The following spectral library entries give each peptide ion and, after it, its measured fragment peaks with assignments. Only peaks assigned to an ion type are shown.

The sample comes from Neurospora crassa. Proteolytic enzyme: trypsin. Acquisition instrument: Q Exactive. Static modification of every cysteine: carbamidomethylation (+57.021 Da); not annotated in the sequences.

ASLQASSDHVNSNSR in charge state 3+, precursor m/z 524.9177
101.072, 3081 "Q immonium"
110.072, 9999 "H immonium"
112.088, 1647 "R-17 immonium"
131.082, 2348 "a2"
158.093, 1579 "y1-17"
159.077, 2973 "b2"
172.108, 703 "internal-QA-28"
173.129, 4023 "internal-SL-28"
175.119, 7485 "y1"
200.103, 4106 "internal-QA"
201.124, 1225 "internal-SL"
237.135, 716 "internal-HV"
242.149, 3159 "internal-LQ"
253.094, 712 "internal-DH"
254.153, 1444 "b3-18"
398.687, 691 "y7-17^2"
407.202, 3286 "y7^2"
427.158, 1246 "internal-SSDH"
463.226, 2423 "y4"
464.714, 1289 "y8^2"
508.233, 1637 "y9^2"
551.750, 3498 "y10^2"
577.270, 9906 "y5"
578.266, 3093 "y11-18^2"
587.264, 4616 "y11^2"
642.285, 1833 "y12-18^2"
642.781, 3366 "y12-17^2"
676.338, 8134 "y6"
796.371, 3032 "y7-17"
813.393, 3850 "y7"
928.423, 712 "y8"
1102.496, 1001 "y10"
Probability: 99%

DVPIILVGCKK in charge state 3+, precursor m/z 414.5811
129.103, 4560 "y1-18"
130.087, 684 "y1-17"
133.043, 357 "C(cam) immonium"
147.113, 1124 "y1"
187.108, 9999 "a2"
215.103, 666 "b2"
238.120, 137 "y4-17^2"
257.199, 210 "y2-18"
275.209, 839 "y2"
317.129, 647 "internal-VGC"
324.228, 2285 "internal-PII"
346.155, 223 "internal-GCK"
409.251, 141 "y7^2"
435.238, 399 "y3"
437.311, 389 "internal-PIIL"
445.223, 199 "internal-VGCK"
492.262, 1982 "y4"
591.329, 1651 "y5"
704.414, 1817 "y6"
817.499, 2130 "y7"
930.573, 479 "y8"
Probability: 99%

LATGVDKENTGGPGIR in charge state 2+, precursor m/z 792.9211
155.081, 535 "internal-GP"
157.134, 4369 "a2"
159.076, 1749 "internal-TG"
173.092, 890 "internal-AT"
175.119, 4027 "y1"
185.129, 4874 "b2"
212.104, 881 "internal-GGP"
230.150, 541 "internal-KE-28"
240.134, 698 "internal-KE-18"
244.130, 2740 "internal-DK"
258.144, 1983 "internal-KE"
286.177, 774 "b3"
325.188, 2520 "b4-18"
329.182, 900 "internal-ATGV"
343.198, 1039 "b4"
355.160, 585 "internal-DKE-18"
373.172, 2098 "internal-DKE"
425.246, 798 "y4-17"
442.276, 2542 "y4"
482.270, 805 "y5-17"
499.298, 1000 "y5"
514.776, 2402 "y10^2"
539.286, 680 "b6-18"
556.324, 4423 "y6"
572.290, 2512 "b12^2"
612.300, 505 "b13-17^2"
621.827, 676 "y12^2"
641.335, 657 "y13-18^2"
641.822, 698 "y13-17^2"
650.333, 2380 "y13^2"
657.368, 3726 "y7"
691.857, 985 "y14-18^2"
700.857, 3864 "y14^2"
736.373, 2223 "y15^2"
771.411, 8413 "y8"
783.906, 764 "prec-18^2"
882.429, 914 "y9-18"
900.453, 9038 "y9"
1028.548, 7510 "y10"
1126.530, 1090 "b12-17"
1143.575, 9999 "b12"
1299.656, 2617 "y13"
1400.700, 852 "y14"
Probability: 99%

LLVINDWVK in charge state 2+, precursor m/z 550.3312
129.103, 1319 "y1-18"
130.086, 572 "y1-17"
147.113, 897 "y1"
159.092, 1628 "W immonium"
199.181, 9999 "a2"
227.176, 4314 "b2"
246.181, 839 "y2"
343.161, 1688 "internal-IND"
416.155, 2156 "internal-NDW"
432.262, 1344 "y3"
442.229, 1290 "internal-VIND"
515.223, 1001 "internal-NDWV"
547.286, 457 "y4"
661.328, 1418 "y5"
774.415, 2163 "y6"
873.491, 2241 "y7"
Probability: 99%

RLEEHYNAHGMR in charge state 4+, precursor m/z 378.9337
102.056, 1996 "E immonium"
110.072, 9999 "H immonium"
112.087, 824 "R-17 immonium"
136.076, 2944 "Y immonium"
157.109, 446 "y1-18"
158.093, 991 "y1-17"
175.119, 3598 "y1"
250.623, 698 "y4^2"
270.191, 265 "b2"
278.115, 281 "internal-YN"
333.171, 996 "b5^2"
363.179, 1732 "y3"
371.241, 694 "a3"
399.234, 892 "b3"
471.723, 663 "b7^2"
528.278, 1197 "b4"
637.337, 324 "a5"
665.338, 557 "b5"
Probability: 99%